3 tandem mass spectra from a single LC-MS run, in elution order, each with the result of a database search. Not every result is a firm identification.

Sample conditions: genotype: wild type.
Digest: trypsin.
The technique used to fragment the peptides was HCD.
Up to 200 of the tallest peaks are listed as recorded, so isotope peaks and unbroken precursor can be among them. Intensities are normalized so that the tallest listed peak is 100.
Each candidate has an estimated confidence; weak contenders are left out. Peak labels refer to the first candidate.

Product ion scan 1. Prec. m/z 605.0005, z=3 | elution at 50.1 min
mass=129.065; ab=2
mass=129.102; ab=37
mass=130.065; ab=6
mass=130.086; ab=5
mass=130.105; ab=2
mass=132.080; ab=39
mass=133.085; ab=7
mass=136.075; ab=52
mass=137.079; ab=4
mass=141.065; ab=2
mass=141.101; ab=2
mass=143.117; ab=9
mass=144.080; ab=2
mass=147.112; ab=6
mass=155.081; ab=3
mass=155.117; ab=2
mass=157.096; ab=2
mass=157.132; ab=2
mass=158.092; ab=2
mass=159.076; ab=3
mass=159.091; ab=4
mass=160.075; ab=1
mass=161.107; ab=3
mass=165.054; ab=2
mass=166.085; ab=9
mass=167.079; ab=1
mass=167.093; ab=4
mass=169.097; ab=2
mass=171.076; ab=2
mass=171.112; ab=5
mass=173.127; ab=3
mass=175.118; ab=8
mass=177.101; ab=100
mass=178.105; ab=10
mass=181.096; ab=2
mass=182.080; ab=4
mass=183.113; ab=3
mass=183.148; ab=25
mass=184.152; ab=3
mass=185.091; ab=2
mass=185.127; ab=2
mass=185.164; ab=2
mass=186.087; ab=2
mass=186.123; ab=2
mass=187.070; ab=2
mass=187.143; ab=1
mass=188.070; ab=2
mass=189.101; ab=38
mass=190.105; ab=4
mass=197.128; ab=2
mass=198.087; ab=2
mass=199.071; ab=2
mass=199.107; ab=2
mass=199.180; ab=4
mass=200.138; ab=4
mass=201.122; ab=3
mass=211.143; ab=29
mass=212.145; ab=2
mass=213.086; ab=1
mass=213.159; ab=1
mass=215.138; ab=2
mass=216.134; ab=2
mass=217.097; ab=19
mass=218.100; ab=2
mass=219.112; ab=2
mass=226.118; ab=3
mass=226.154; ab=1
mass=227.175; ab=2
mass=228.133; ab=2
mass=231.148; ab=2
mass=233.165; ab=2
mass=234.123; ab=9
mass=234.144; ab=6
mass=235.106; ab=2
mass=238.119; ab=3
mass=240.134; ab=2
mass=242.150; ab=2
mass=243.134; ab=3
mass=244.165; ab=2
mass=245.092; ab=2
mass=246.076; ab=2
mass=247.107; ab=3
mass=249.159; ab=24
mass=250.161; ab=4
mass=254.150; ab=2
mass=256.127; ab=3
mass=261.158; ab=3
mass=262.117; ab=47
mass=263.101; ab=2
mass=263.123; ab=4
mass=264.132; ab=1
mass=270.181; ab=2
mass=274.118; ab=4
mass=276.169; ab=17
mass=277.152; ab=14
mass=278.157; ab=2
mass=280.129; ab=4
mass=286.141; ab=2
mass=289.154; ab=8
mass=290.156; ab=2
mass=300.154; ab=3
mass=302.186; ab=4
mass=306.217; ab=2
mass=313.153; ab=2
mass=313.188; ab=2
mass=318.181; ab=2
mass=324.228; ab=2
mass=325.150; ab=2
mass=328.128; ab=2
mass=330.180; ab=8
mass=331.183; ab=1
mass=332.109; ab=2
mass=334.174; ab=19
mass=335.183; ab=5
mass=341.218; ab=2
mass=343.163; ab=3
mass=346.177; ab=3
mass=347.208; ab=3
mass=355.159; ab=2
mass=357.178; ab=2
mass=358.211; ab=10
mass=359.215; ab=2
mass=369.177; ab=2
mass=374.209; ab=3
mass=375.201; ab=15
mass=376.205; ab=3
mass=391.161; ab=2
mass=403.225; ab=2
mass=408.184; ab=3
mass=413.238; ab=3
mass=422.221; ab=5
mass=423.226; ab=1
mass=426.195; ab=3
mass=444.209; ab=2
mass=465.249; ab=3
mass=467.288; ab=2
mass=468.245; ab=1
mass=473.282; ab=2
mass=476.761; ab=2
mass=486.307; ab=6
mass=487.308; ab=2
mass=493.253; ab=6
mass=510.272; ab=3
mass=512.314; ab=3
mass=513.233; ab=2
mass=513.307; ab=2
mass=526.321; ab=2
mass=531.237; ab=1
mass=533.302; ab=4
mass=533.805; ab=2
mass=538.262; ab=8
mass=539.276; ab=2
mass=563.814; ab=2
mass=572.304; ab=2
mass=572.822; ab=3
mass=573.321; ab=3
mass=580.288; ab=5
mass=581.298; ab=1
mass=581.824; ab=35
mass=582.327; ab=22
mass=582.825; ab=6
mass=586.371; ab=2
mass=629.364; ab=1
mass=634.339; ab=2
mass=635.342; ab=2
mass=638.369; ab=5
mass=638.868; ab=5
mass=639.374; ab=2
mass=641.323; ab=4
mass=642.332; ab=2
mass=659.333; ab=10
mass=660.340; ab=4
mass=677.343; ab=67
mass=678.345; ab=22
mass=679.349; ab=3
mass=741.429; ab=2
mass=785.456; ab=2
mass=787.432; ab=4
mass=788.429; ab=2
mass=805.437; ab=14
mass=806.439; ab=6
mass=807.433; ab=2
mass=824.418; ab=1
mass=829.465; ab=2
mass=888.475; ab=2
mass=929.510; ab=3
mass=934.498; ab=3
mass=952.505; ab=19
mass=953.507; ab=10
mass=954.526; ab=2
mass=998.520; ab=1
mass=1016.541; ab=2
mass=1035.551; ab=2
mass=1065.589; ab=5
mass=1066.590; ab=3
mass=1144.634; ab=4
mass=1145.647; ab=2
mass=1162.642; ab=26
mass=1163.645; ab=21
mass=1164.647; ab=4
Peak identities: [(147.112, "y1"), (234.144, "y2"), (422.221, "y4"), (580.288, "y6"), (677.343, "y7"), (805.437, "y8"), (403.225, "y8++"), (952.505, "y9"), (476.761, "y9++"), (1065.589, "y10"), (533.302, "y10++"), (1162.642, "y11"), (581.824, "y11++"), (638.369, "y12++"), (262.117, "b2"), (375.201, "b3"), (538.262, "b4"), (129.102, "y1-H2O"), (130.086, "y1-NH3"), (216.134, "y2-H2O"), (659.333, "y7-H2O"), (787.432, "y8-H2O"), (934.498, "y9-H2O"), (468.245, "y9-NH3++"), (1144.634, "y11-H2O"), (572.822, "y11-H2O++"), (629.364, "y12-H2O++"), (177.101, "a1"), (234.123, "a2"), (347.208, "a3"), (510.272, "a4"), (141.065, "int SA-H2O"), (143.117, "int GL-CO"), (157.096, "int PS-CO"), (159.076, "int SA"), (167.079, "int PS-H2O"), (171.112, "int GL"), (183.148, "int LP-CO"), (185.091, "int PS"), (211.143, "int LP"), (226.154, "int KP"), (233.165, "int LF-CO"), (238.119, "int PSA-H2O"), (249.159, "int LY-CO"), (256.127, "int PSA"), (261.158, "int LF"), (276.169, "int FK"), (277.152, "int LY"), (313.188, "int KPS"), (324.228, "int LPL"), (334.174, "int GLY"), (343.163, "int PSAS"), (358.211, "int PLF"), (444.209, "int PSAST"), (486.307, "int PLFK"), (531.237, "int PSASTS"), (136.075, "immonium Y"), (130.105, "y1-H2O isotope"), (137.079, "immonium Y isotope"), (178.105, "a1 isotope"), (184.152, "int LP-CO isotope"), (212.145, "int LP isotope"), (250.161, "int LY-CO isotope"), (263.123, "b2 isotope"), (278.157, "int LY isotope"), (359.215, "int PLF isotope"), (376.205, "b3 isotope"), (423.226, "y4 isotope"), (487.308, "int PLFK isotope"), (533.805, "y10++ isotope"), (573.321, "y11-H2O++ isotope"), (582.327, "y11++ isotope"), (582.825, "y11++ 2nd isotope"), (638.868, "y12++ isotope"), (639.374, "y12++ 2nd isotope"), (660.340, "y7-H2O isotope"), (678.345, "y7 isotope"), (679.349, "y7 2nd isotope"), (788.429, "y8-H2O isotope"), (806.439, "y8 isotope"), (953.507, "y9 isotope"), (1066.590, "y10 isotope"), (1145.647, "y11-H2O isotope"), (1163.645, "y11 isotope"), (1164.647, "y11 2nd isotope")]
Top hit: [+57.0215]-FGLYLPLFKPSASTSK (0.70); alternatively anything else (0.30)
Precursor neutral mass: 1811.980 Da

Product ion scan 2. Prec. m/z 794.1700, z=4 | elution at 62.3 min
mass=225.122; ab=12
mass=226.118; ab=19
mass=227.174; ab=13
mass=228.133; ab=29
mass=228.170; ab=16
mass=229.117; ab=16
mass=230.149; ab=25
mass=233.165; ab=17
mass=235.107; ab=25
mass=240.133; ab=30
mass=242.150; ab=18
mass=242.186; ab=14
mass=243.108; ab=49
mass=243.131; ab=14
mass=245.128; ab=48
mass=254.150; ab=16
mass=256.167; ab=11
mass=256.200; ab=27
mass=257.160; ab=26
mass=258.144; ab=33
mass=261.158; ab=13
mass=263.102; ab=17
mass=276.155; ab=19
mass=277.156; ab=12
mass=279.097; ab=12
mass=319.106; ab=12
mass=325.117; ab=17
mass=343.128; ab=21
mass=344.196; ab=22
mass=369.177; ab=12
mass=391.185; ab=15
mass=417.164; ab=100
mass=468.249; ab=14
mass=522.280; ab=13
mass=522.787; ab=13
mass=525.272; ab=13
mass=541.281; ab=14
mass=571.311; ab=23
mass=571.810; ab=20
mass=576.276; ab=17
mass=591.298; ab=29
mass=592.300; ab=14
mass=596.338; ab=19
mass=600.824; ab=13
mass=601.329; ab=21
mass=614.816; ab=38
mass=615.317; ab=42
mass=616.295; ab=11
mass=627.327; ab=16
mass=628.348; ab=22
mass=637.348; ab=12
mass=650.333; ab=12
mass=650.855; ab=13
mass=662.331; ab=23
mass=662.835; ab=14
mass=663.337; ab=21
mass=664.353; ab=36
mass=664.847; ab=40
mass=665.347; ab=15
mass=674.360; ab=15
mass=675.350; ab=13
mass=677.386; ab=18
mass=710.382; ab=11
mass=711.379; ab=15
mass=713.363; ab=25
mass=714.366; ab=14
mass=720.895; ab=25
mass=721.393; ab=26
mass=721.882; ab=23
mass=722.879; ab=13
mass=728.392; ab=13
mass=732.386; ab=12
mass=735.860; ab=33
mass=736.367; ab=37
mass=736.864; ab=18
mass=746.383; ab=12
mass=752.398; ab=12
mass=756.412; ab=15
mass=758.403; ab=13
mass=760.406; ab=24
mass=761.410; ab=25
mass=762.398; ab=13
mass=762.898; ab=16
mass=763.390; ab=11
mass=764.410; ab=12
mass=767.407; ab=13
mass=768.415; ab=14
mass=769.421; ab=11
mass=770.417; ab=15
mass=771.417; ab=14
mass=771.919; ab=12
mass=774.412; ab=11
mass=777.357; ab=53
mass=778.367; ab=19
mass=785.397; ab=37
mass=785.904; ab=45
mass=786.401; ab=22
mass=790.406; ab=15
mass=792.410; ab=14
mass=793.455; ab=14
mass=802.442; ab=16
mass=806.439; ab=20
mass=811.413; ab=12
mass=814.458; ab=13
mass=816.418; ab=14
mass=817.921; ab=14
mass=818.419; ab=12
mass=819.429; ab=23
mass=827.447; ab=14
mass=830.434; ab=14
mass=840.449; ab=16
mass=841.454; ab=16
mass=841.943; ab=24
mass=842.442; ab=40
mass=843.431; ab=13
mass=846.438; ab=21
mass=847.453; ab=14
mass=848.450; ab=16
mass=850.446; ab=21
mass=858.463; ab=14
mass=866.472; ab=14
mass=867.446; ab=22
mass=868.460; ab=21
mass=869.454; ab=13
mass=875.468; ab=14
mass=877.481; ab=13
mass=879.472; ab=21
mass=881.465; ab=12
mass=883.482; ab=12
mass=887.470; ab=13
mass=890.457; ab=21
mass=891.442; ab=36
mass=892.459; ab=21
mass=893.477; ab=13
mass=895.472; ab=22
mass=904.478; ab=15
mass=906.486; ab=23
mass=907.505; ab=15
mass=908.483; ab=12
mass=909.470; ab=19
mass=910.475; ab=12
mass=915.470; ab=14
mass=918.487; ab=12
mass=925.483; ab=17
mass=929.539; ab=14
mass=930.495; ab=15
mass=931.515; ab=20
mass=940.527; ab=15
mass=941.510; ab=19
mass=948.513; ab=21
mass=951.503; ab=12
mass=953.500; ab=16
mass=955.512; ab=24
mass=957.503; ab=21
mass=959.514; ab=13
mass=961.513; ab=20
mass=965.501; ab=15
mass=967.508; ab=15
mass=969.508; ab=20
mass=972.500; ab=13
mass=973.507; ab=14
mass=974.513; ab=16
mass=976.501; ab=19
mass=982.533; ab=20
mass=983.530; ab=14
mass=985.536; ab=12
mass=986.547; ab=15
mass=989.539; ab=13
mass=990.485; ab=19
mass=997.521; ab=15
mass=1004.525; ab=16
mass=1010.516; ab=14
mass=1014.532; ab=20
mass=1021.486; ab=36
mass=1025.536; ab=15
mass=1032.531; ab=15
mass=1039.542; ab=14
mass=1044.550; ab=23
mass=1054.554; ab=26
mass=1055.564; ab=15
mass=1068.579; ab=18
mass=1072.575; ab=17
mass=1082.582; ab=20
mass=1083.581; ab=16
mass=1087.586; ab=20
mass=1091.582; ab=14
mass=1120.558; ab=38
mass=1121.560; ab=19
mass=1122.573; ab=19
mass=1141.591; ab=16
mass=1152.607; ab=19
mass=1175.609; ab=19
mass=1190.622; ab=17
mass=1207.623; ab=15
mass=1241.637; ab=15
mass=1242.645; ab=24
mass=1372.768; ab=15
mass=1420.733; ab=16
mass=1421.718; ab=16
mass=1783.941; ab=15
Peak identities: [(276.155, "y2"), (391.185, "y3"), (591.298, "y5"), (777.357, "y7"), (890.457, "y8"), (1021.486, "y9"), (1120.558, "y10"), (675.350, "y12++"), (1420.733, "y13"), (760.406, "y14++"), (817.921, "y15++"), (1190.622, "y22++"), (235.107, "b2"), (713.363, "b13++"), (258.144, "y2-H2O"), (989.539, "b9-H2O"), (761.410, "b14-NH3++"), (868.460, "b16-NH3++"), (592.300, "y5 isotope"), (818.419, "y15++ isotope"), (1121.560, "y10 isotope"), (1122.573, "y10 2nd isotope")]
Top hit: SFPFVSKTLGVDFIDVATKVMIGESIDEK isolated at M+1 (0.90)
Precursor neutral mass: 3172.651 Da (M+1 peak); Residues whose order the peaks leave open: S1-F2, P3-K7, T8-F13, T18-K19, G23-E24, S25-I26, E28-K29

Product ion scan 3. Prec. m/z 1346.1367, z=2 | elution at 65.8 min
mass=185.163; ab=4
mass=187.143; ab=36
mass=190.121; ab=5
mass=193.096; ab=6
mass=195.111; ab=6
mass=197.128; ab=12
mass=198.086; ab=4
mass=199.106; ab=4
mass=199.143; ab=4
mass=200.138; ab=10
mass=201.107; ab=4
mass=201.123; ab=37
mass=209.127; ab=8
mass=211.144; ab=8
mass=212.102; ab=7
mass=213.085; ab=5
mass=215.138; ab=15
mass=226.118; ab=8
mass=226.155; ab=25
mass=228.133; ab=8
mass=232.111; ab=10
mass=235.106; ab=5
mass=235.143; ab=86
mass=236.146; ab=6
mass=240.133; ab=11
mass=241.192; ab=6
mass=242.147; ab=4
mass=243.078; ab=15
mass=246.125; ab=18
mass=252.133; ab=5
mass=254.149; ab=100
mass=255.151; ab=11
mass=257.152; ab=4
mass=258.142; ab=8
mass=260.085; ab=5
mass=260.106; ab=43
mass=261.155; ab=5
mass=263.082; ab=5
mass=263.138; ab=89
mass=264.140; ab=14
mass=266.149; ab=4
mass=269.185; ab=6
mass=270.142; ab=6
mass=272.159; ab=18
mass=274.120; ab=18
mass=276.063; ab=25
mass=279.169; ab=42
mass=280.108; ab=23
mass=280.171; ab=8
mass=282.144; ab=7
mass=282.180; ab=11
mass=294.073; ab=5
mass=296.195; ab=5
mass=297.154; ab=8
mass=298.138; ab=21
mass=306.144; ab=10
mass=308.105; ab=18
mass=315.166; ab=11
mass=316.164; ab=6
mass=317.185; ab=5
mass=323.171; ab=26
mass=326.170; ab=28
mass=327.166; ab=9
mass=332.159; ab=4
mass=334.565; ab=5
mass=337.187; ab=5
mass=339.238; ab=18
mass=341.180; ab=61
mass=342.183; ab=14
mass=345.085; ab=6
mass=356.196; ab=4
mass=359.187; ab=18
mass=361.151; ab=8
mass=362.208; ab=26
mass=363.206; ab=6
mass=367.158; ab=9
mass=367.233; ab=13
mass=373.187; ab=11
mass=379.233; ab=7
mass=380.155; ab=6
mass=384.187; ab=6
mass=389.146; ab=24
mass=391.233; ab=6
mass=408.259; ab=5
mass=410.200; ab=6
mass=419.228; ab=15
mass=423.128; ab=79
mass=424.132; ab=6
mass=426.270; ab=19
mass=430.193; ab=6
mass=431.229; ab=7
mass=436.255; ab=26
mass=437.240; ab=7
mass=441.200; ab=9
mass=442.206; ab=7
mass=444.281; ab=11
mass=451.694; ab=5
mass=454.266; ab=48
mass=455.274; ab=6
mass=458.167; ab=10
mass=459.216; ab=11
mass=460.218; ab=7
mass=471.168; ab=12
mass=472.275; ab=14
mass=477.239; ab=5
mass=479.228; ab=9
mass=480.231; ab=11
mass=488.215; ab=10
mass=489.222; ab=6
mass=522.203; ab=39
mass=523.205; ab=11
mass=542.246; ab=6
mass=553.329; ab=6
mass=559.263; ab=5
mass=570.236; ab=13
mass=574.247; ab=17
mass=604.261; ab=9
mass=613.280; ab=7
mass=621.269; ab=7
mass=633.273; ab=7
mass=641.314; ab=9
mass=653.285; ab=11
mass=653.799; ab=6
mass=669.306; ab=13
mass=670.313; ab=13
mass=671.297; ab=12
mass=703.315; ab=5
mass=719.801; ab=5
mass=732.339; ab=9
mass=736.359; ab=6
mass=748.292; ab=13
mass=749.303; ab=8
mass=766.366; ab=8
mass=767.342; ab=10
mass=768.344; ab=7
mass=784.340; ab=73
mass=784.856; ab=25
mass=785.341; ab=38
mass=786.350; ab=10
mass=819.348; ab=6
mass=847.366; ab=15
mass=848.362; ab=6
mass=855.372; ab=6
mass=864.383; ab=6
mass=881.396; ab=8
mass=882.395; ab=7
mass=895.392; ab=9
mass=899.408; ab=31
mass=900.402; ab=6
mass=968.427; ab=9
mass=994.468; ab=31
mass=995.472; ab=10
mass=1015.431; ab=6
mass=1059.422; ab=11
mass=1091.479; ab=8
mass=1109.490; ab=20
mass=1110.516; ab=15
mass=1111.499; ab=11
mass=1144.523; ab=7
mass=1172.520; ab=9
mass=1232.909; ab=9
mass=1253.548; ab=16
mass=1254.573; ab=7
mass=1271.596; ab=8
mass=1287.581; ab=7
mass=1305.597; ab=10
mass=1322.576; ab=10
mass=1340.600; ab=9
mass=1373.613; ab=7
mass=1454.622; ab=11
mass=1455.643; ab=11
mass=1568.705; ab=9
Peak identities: [(279.169, "y2"), (437.240, "y4"), (263.138, "b2"), (362.208, "b3"), (669.306, "b5"), (784.340, "b6"), (881.396, "b7"), (994.468, "b8"), (1109.490, "b9"), (1253.548, "b11"), (1340.600, "b12"), (1454.622, "b13"), (419.228, "y4-H2O"), (1091.479, "b9-H2O"), (1322.576, "b12-H2O"), (235.143, "a2"), (641.314, "a5"), (240.133, "int SIG-H2O"), (254.149, "int IGT-H2O"), (258.142, "int SIG"), (272.159, "int IGT"), (297.154, "int SNI-H2O"), (315.166, "int SNI"), (326.170, "int DPL"), (373.187, "int C[+57.0215]LV"), (389.146, "int IDC[+57.0215]"), (430.193, "int SNID"), (441.200, "int DPLD"), (460.218, "int C[+57.0215]LVS"), (488.215, "int DC[+57.0215]LV"), (522.203, "int VC[+57.0215]FD"), (236.146, "a2 isotope"), (255.151, "int IGT-H2O isotope"), (264.140, "b2 isotope"), (280.171, "y2 isotope"), (489.222, "int DC[+57.0215]LV isotope"), (523.205, "int VC[+57.0215]FD isotope"), (785.341, "b6 isotope"), (786.350, "b6 2nd isotope"), (882.395, "b7 isotope"), (995.472, "b8 isotope")]
Top hit: YVVC[+57.0215]FDPLDGSSNIDC[+57.0215]LVSIGTIF (0.90)
Precursor neutral mass: 2690.259 Da; Termini: one end was not made by the enzyme; Residues whose order the peaks leave open: Y1-V2, C4-F5, G10-S11, I14-I20, G21-T22, I23-F24